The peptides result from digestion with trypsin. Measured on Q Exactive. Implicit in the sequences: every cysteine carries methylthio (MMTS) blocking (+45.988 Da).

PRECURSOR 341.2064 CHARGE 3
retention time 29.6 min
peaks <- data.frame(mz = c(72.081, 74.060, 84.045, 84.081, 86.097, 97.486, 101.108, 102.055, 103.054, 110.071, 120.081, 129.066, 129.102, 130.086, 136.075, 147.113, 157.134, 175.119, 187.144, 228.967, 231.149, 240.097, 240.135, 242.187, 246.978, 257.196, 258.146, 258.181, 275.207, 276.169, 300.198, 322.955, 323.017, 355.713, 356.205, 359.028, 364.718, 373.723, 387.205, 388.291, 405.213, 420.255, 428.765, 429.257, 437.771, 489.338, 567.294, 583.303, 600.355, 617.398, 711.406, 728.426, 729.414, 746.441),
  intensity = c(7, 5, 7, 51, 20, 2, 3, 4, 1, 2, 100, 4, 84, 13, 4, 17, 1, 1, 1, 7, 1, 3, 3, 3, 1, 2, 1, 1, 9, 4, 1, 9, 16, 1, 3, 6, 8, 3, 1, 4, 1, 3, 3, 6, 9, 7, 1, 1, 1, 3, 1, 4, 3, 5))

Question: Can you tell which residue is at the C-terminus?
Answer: K, that is, lysine.

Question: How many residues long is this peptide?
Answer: Length: 8 residues.

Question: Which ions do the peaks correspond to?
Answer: imm(F) at 120.081 | y_1-H2O+ at 129.102 | imm(K-NH3) at 84.081 | imm(L/I) at 86.097 | y_1+ at 147.113 | y_1-NH3+ at 130.086 | y_2+ at 275.207 | y_7++ at 437.771 | y_6-H2O++ at 364.718 | imm(E-H2O) at 84.045 | y_4+ at 489.338 | y_7-NH3++ at 429.257 | y_6+ at 746.441 | y_1++ at 74.060 | imm(E) at 102.055 | y_6-H2O+ at 728.426 | y_3+ at 388.291 | b_2+ at 276.169 | y_6++ at 373.723 | KE-H2O internal at 240.135 | y_7-H2O++ at 428.765 | LK internal at 242.187 | imm(K) at 101.108 | y_6-NH3+ at 729.414 | y_5+ at 617.398 | y_2-H2O+ at 257.196 | y_2-NH3+ at 258.181 | KE internal at 258.146 | b_3+ at 405.213 | y_5-H2O++ at 300.198 | b_3-H2O+ at 387.205

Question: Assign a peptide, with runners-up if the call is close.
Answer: FKEQTLKK - near certain, 99%

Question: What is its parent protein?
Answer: Vacuolar transporter chaperone complex subunit 2 (VTC2, P43585), residues 359 to 366.